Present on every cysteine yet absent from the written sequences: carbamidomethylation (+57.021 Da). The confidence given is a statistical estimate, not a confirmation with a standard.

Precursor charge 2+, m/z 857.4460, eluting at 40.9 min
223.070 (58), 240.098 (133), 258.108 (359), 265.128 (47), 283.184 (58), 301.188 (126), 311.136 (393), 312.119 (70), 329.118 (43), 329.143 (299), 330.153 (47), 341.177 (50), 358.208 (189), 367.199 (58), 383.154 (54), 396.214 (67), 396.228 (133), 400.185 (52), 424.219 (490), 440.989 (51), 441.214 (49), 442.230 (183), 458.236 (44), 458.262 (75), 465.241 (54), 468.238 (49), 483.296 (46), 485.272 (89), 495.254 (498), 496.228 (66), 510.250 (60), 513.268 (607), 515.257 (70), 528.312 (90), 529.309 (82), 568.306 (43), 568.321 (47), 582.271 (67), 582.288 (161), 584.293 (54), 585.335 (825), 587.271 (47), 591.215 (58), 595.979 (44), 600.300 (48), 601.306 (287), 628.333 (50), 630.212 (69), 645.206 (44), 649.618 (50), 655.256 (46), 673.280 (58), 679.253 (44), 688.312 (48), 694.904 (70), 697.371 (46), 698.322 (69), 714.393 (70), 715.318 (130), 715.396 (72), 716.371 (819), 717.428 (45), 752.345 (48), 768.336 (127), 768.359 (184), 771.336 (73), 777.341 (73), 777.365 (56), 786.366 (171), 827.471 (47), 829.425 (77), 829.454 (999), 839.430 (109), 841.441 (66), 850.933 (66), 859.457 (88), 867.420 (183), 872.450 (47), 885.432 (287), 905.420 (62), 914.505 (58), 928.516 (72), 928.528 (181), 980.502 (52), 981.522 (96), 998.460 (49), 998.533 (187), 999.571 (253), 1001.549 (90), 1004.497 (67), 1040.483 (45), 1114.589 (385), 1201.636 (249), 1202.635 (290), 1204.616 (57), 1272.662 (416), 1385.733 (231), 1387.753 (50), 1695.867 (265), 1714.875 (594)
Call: EQALASDAVLMGAVGGPK
Confidence: tentative, 50%
Other candidates: EQAIASDAVLMGAVGGPK - tentative, 50%
I/L variants: identical fragment masses.
Assigned peaks, assuming the first: 240.10 is b2-H2O+; 258.11 is b2+; 301.19 is y3+; 311.14 is b3-H2O+; 312.12 is b3-NH3+; 329.14 is b3+; 341.18 is y4-NH3+; 358.21 is y4+; 424.22 is b4-H2O+; 442.23 is b4+; 485.27 is a5+; 495.25 is b5-H2O+; 513.27 is b5+; 528.31 is y6+; 568.31 is y7-NH3+; 582.29 is b6-H2O+; 585.34 is y7+; 600.30 is b6+; 601.31 is y13++; 628.33 is y14-NH3++; 715.32 is b7+; 716.37 is y8+; 768.36 is b8-H2O+; 786.37 is b8+; 829.45 is y9+; 867.42 is b9-H2O+; 885.43 is b9+; 928.53 is y10+; 980.50 is b10-H2O+; 998.53 is b10+; 999.57 is y11+; 1114.59 is y12+; 1201.64 is y13+; 1202.64 is y13+ isotope; 1272.66 is y14+; 1385.73 is y15+

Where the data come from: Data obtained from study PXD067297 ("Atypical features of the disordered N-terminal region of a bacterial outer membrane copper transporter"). Species of origin: Caulobacter vibrioides NA1000. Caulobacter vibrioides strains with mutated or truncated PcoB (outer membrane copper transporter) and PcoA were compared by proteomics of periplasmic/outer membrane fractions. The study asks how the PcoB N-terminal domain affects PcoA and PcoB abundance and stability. Experimental condition: strain: NA1000; medium: PYE. Peptides were generated by digestion with trypsin. These spectra were measured on timsTOF Pro.